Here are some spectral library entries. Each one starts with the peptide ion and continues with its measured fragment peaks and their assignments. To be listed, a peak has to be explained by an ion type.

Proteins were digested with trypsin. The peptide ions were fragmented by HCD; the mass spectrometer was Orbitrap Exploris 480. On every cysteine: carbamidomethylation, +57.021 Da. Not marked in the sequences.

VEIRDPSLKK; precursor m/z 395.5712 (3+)
[
613.332 ... 14.75 "b5+"
572.375 ... 10.13 "y5+"
543.321 ... 19.06 "y9++"
514.262 ... 18.80 "internal EIRD"
478.798 ... 15.45 "y8++"
385.217 ... 13.22 "internal IRD"
286.693 ... 8.23 "y5++"
275.208 ... 9.72 "y2+"
201.123 ... 17.31 "a2+"
147.113 ... 40.33 "y1+"
130.086 ... 23.58 "y1-NH3+"
129.102 ... 100.00 "y1-H2O+"
]
P(correct): 99%

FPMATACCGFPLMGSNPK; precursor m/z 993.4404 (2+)
[
1611.714 ... 21.55 "y15+ iso1"
1610.716 ... 18.68 "y15+"
1539.677 ... 33.16 "y14+"
1438.630 ... 35.08 "y13+"
1367.592 ... 37.55 "y12+"
1207.557 ... 27.45 "y11+"
1143.441 ... 12.79 "b10+"
1047.528 ... 27.18 "y10+"
990.508 ... 12.72 "y9+"
843.439 ... 100.00 "y8+"
633.303 ... 29.20 "y6+"
600.280 ... 14.55 "internal PLMGSN"
530.243 ... 11.63 "b5-H2O+"
502.262 ... 39.13 "y5+"
447.206 ... 25.90 "b4+"
419.208 ... 12.31 "a4+"
401.184 ... 12.94 "internal PMAT"
376.169 ... 20.53 "b3+"
358.208 ... 13.33 "y3+"
358.157 ... 14.98 "b3-H2O+"
300.137 ... 42.35 "internal PMA"
245.128 ... 44.33 "b2+"
244.165 ... 58.08 "y2+"
229.100 ... 24.46 "internal PM"
226.154 ... 11.46 "y2-H2O+"
217.133 ... 43.16 "a2+"
201.105 ... 15.88 "internal PM-CO"
147.113 ... 15.66 "y1+"
129.102 ... 19.26 "y1-H2O+"
120.081 ... 30.60 "imm. F"
]
P(correct): 99%

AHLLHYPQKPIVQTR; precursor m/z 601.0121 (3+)
[
1229.699 ... 5.67 "y10+"
1066.637 ... 36.08 "y9+"
841.523 ... 10.93 "y7+"
796.965 ... 12.96 "y13++"
740.927 ... 7.01 "y12++ iso1"
740.424 ... 5.36 "y12++"
735.394 ... 19.75 "b6+"
713.430 ... 100.00 "y6+"
707.400 ... 6.59 "a6+"
683.885 ... 6.66 "y11++"
616.376 ... 10.98 "y5+"
615.352 ... 7.03 "y10++"
572.331 ... 12.05 "b5+"
544.335 ... 6.40 "a5+"
533.820 ... 7.17 "y9++"
527.300 ... 7.33 "internal LLHY"
503.294 ... 15.84 "y4+"
435.272 ... 5.75 "b4+"
414.213 ... 7.75 "internal LHY"
364.234 ... 15.69 "internal HLL"
357.219 ... 16.50 "y6++"
354.214 ... 13.83 "internal PQK"
322.187 ... 24.39 "b3+"
301.129 ... 10.00 "internal HY"
273.135 ... 5.76 "internal HY-CO"
251.150 ... 8.93 "internal HL"
226.118 ... 17.33 "internal PQ"
209.103 ... 53.66 "b2+"
181.108 ... 13.46 "a2+"
175.119 ... 6.21 "y1+"
136.076 ... 8.50 "imm. Y"
]
P(correct): 99%

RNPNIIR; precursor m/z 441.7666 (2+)
[
726.427 ... 39.98 "y6+"
708.415 ... 31.80 "b6+"
691.391 ... 5.24 "b6-NH3+"
680.421 ... 29.53 "a6+"
612.382 ... 58.94 "y5+"
595.332 ... 51.89 "b5+"
578.307 ... 13.30 "b5-NH3+"
567.336 ... 29.19 "a5+"
498.305 ... 8.41 "y4-NH3+"
482.246 ... 31.44 "b4+"
433.255 ... 87.84 "prec-NH3++"
325.187 ... 5.40 "internal PNI"
271.178 ... 8.06 "y2-NH3+"
254.124 ... 14.44 "b2-NH3+"
241.629 ... 9.42 "b4++"
212.103 ... 14.59 "internal NP"
175.119 ... 100.00 "y1+"
158.092 ... 13.56 "y1-NH3+"
157.109 ... 21.34 "y1-H2O+"
]
P(correct): 99%